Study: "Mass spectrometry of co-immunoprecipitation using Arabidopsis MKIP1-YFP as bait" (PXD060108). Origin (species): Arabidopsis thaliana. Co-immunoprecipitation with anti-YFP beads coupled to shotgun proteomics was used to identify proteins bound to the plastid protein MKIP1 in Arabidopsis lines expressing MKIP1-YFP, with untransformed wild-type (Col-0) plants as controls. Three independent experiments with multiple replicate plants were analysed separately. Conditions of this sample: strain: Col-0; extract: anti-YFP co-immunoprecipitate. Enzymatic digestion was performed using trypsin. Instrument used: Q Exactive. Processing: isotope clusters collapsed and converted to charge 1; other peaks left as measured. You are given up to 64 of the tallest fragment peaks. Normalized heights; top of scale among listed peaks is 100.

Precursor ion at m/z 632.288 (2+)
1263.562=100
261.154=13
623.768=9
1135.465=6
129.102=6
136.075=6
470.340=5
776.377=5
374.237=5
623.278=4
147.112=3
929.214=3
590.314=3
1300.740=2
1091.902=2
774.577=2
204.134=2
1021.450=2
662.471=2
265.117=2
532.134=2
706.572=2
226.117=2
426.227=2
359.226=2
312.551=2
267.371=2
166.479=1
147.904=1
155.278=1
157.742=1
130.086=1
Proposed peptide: KDDEGESELGGK (confident)
Modifications: none | Formula: C50H82N14O24 | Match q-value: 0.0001 | Order not fixed by the main ion series: D2-E4, G5-E6, S7-E8
Interpreted peaks:
y1-H2O: 129.102
y1-NH3: 130.086
y1: 147.112
y2: 204.134
b2-H2O: 226.117
y3: 261.154
y4: 374.237
y6: 590.314
prec-H2O++: 623.278
prec-NH3++: 623.768
y8: 776.377
y11: 1135.465
prec: 1263.562